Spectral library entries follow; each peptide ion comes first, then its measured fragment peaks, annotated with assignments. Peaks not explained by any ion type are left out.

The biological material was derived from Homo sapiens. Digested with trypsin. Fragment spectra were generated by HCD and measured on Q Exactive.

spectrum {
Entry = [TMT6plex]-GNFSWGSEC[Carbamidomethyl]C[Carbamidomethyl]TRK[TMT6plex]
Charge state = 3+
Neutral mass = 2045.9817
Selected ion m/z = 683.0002
mass/charge  intensity  Annotation
133.043  9  Imm-C(cam)
159.092  18  Imm-W
230.170  100  whole tag
287.191  8  b(1)
373.239  8  a(2)
376.276  59  y(1)
401.235  22  b(2)
477.247  21  y(5)²⁺
515.350  10  y(2)-NH3
520.309  19  a(3)
548.303  20  b(3)
607.339  8  a(4)
616.399  11  y(3)-NH3
635.336  33  b(4)
750.349  11  y(10)²⁺
776.428  8  y(4)-NH3
793.414  8  a(5)
821.413  8  b(5)
878.436  13  b(6)
936.454  10  y(5)-NH3
965.468  9  b(7)
1094.510  11  b(8)
1226.579  16  y(8)
}
Confidence: near certain, 99%

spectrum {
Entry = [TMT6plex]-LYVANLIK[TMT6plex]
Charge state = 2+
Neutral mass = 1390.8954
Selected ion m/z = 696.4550
mass/charge  intensity  Annotation
230.170  100  whole tag
315.260  22  a(1)
343.255  43  b(1)
376.276  54  y(1)
478.323  9  a(2)
489.361  20  y(2)
506.319  39  b(2)
577.393  8  a(3)
602.445  11  y(3)
605.387  23  b(3)
676.424  16  b(4)
716.487  11  y(4)
787.526  20  y(5)
790.468  30  b(5)
886.595  12  y(6)
903.552  20  b(6)
1049.658  13  y(7)
}
Confidence: near certain, 99%

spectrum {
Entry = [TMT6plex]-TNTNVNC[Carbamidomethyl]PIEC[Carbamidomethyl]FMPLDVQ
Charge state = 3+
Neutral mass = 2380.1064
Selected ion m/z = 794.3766
mass/charge  intensity  Annotation
120.081  25  Imm-F
133.043  15  Imm-C(cam)
147.077  63  y(1)
230.170  34  whole tag
246.145  15  y(2)
326.172  100  PLD internal
331.219  9  b(1)
340.187  30  PIE internal
371.174  10  C[Carbamidomethyl]PI internal
425.240  18  PLDV internal
445.262  15  b(2)
500.219  14  C[Carbamidomethyl]PIE internal
546.310  17  b(3)
571.309  19  y(5)
632.358  13  a(4)
660.353  84  b(4)
731.428  16  a(5)
759.422  63  b(5)
873.465  56  b(6)
1005.500  26  a(7)
1033.495  69  b(7)
}
Confidence: near certain, 99%

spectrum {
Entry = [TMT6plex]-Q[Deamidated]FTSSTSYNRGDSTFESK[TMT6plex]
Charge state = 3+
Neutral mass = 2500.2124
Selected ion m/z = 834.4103
mass/charge  intensity  Annotation
136.075  10  Imm-Y
230.170  100  whole tag
331.218  14  a(1)
359.213  69  b(1)
376.276  11  y(1)
463.307  59  y(2)
506.281  16  b(2)
592.350  30  y(3)
607.327  16  b(3)
739.419  19  y(4)
787.866  37  b(12)²⁺
927.498  32  y(6)
951.453  9  b(7)-H2O
969.469  33  b(7)
1099.542  12  y(8)
}
Confidence: near certain, 99%